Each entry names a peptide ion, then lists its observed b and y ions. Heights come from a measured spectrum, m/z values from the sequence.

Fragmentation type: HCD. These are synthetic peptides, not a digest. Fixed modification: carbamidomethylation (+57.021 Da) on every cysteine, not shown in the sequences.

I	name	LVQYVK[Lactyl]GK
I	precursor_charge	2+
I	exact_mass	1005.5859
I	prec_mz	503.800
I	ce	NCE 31
[147.113:11] <y_1>
[204.134:24] <y_2>
[213.160:33] <b_2>
[252.163:3] <y_4(2+)>
[333.695:2] <y_5(2+)>
[341.218:11] <b_3>
[397.724:1] <y_6(2+)>
[404.250:53] <y_3>
[447.258:2] <y_7(2+)>
[503.319:100] <y_4>
[666.382:49] <y_5>
[794.441:52] <y_6>
[803.466:1] <b_6>
[860.488:1] <b_7>
[893.509:8] <y_7>

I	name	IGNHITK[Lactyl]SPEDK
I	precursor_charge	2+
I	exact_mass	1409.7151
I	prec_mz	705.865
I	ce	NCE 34
[147.113:46] <y_1>
[171.113:10] <b_2>
[262.140:100] <y_2>
[285.156:5] <b_3>
[391.182:9] <y_3>
[422.215:75] <b_4>
[488.235:97] <y_4>
[535.299:41] <b_5>
[563.791:17] <y_9(2+)>
[575.267:47] <y_5>
[632.812:6] <b_11(2+)>
[636.346:12] <b_6>
[775.383:15] <y_6>
[836.462:14] <b_7>
[876.431:61] <y_7>
[923.495:18] <b_8>
[989.515:30] <y_8>
[1149.590:5] <b_10>

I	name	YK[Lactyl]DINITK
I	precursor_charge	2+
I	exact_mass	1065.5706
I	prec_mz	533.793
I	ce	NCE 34
[147.113:22] <y_1>
[248.160:36] <y_2>
[361.245:11] <y_3>
[364.187:31] <b_2>
[452.261:4] <y_7(2+)>
[475.287:16] <y_4>
[479.214:27] <b_3>
[588.372:19] <y_5>
[592.298:8] <b_4>
[703.398:100] <y_6>
[706.341:17] <b_5>
[819.425:5] <b_6>
[903.515:50] <y_7>

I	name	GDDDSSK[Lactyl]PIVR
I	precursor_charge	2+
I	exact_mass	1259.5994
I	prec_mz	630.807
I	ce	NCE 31
[173.056:31] <b_2>
[175.119:49] <y_1>
[274.187:6] <y_2>
[288.083:18] <b_3>
[342.724:4] <y_5(2+)>
[386.240:1] <y_6(2+)>
[387.271:7] <y_3>
[389.148:3] <b_7(2+)>
[403.110:8] <b_4>
[429.756:5] <y_7(2+)>
[484.324:100] <y_4>
[490.142:5] <b_5>
[577.174:1] <b_6>
[684.440:28] <y_5>
[771.472:44] <y_6>
[777.290:1] <b_7>
[858.504:40] <y_7>
[973.531:15] <y_8>
[1086.495:1] <b_10>
[1088.558:8] <y_9>

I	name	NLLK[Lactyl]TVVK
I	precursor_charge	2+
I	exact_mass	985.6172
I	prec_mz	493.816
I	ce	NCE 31
[147.113:48] <y_1>
[228.134:36] <b_2>
[246.181:10] <y_2>
[323.710:2] <y_5(2+)>
[341.218:16] <b_3>
[345.250:7] <y_3>
[380.252:10] <y_6(2+)>
[436.794:2] <y_7(2+)>
[446.297:16] <y_4>
[541.334:1] <b_4>
[642.382:1] <b_5>
[646.413:44] <y_5>
[759.497:100] <y_6>
[872.582:2] <y_7>

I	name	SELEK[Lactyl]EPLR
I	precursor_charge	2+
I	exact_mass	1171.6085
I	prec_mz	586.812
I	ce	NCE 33
[175.119:83] <y_1>
[217.082:100] <b_2>
[288.203:5] <y_2>
[330.166:23] <b_3>
[385.256:62] <y_3>
[422.232:4] <y_6(2+)>
[459.209:5] <b_4>
[478.774:6] <y_7(2+)>
[514.298:42] <y_4>
[714.414:91] <y_5>
[843.457:91] <y_6>
[956.541:85] <y_7>

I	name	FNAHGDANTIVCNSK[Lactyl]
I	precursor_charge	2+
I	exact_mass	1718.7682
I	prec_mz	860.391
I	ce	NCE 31
[110.071:16] <immonium H>
[219.134:71] <y_1>
[262.119:4] <b_2>
[306.166:100] <y_2>
[333.156:1] <b_3>
[420.209:31] <y_3>
[464.699:5] <b_9(2+)>
[470.215:11] <b_4>
[521.241:6] <b_10(2+)>
[527.236:7] <b_5>
[570.775:1] <b_11(2+)>
[625.788:1] <y_11(2+)>
[642.263:14] <b_6>
[707.812:14] <b_13(2+)>
[713.300:13] <b_7>
[729.836:1] <y_13(2+)>
[827.343:18] <b_8>
[928.391:31] <b_9>
[1041.475:33] <b_10>
[1140.543:40] <b_11>

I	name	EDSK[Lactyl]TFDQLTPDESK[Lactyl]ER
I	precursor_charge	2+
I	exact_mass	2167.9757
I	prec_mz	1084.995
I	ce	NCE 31
[175.119:19] <y_1>
[245.077:2] <b_2>
[304.162:8] <y_2>
[332.109:2] <b_3>
[504.278:4] <y_3>
[532.225:11] <b_4>
[591.310:19] <y_4>
[633.273:9] <b_5>
[720.352:11] <y_5>
[780.341:3] <b_6>
[835.379:3] <y_6>
[895.368:1] <b_7>
[919.444:2] <y_14(2+)>
[932.432:100] <y_7>
[933.418:48] <b_15(2+)>
[962.960:1] <y_15(2+)>
[1023.427:2] <b_8>
[1033.480:59] <y_8>
[1136.511:5] <b_9>
[1146.564:23] <y_9>
[1237.558:3] <b_10>
[1274.622:7] <y_10>
[1389.649:13] <y_11>
[1449.638:1] <b_12>
[1536.718:9] <y_12>
[1637.765:3] <y_13>

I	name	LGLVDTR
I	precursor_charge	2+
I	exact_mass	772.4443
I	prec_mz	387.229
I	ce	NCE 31
[171.113:25] <b_2>
[175.119:39] <y_1>
[245.635:1] <y_4(2+)>
[276.167:93] <y_2>
[284.197:11] <b_3>
[302.177:7] <y_5(2+)>
[330.687:1] <y_6(2+)>
[383.265:1] <b_4>
[391.194:34] <y_3>
[490.262:48] <y_4>
[599.340:1] <b_6>
[603.346:30] <y_5>
[660.367:100] <y_6>